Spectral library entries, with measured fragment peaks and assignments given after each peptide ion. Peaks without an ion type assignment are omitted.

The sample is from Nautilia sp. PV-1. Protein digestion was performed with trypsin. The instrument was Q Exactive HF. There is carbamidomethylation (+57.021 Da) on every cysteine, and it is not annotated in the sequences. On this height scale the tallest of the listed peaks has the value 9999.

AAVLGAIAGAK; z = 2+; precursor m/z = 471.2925
115.086 1896 = a2
129.102 3610 = y1-18
130.086 1682 = y1-17
143.081 1815 = b2
147.113 2588 = y1
157.133 1727 = int. AI-28
185.128 670 = int. AI
185.165 2566 = int. VL-28
201.122 1521 = y2-17
213.159 564 = int. VL
242.149 5175 = b3
275.170 1817 = y3
313.186 603 = int. GAIA
346.207 1953 = y4
459.289 679 = y5
530.327 655 = y6
587.349 9999 = y7
700.433 5673 = y8
799.500 1476 = y9
Confidence in the match: 0.99

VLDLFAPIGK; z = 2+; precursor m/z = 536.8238
120.081 2454 = immonium F
185.165 7195 = a2
204.134 3723 = y2
213.159 2230 = b2
328.186 2909 = b3
376.187 974 = int. DLF
414.271 9999 = y4
485.309 2076 = y5
632.375 2627 = y6
745.461 867 = y7
860.482 5772 = y8
973.565 857 = y9
Confidence in the match: 0.99

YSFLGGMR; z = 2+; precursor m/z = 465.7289
120.081 5546 = immonium F
136.076 9999 = immonium Y
158.092 480 = y1-17
175.119 1400 = y1
207.113 677 = int. SF-28
223.107 3786 = a2
233.092 992 = b2-18
233.164 1326 = int. FL-28
235.107 410 = int. SF
246.090 112 = int. GGM
251.102 1372 = b2
261.159 257 = int. FL
289.132 347 = y2-17
346.154 455 = y3-17
363.180 474 = y3
380.160 1340 = b3-18
398.170 273 = b3
403.175 1146 = y4-17
420.201 7299 = y4
516.259 363 = y5-17
533.285 4807 = y5
663.328 302 = y6-17
680.353 6557 = y6
749.375 431 = y7-18
767.385 5634 = y7
Confidence in the match: 0.99